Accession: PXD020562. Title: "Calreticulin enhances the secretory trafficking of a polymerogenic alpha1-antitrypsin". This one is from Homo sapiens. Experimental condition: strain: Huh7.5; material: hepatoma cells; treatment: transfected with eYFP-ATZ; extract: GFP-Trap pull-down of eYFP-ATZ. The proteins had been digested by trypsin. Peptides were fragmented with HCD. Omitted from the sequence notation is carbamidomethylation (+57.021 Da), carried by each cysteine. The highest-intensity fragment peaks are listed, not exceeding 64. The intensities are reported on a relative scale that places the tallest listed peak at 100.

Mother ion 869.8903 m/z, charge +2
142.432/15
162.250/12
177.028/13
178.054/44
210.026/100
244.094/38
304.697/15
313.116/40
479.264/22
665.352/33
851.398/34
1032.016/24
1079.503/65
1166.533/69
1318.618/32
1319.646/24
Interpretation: NESLESPMGEWGFQK
Probability: 0.90
Lower-ranked matches: n/a
Mods: none; Monoisotopic mass: 1737.7668 Da; Bonds covered: 6 of 14; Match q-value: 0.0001; Protein: Starch-binding domain-containing protein 1 (STBD1, O95210); Species: Homo sapiens; Residues whose order the peaks leave open: N1-E2, S3-E5, P7-M8, G9-E10, G12-K15
Fragment assignments: {"y4": 479.264, "y5": 665.352, "y7": 851.398, "y9": 1079.503, "y10": 1166.533, "b2": 244.094, "b3-H2O": 313.116}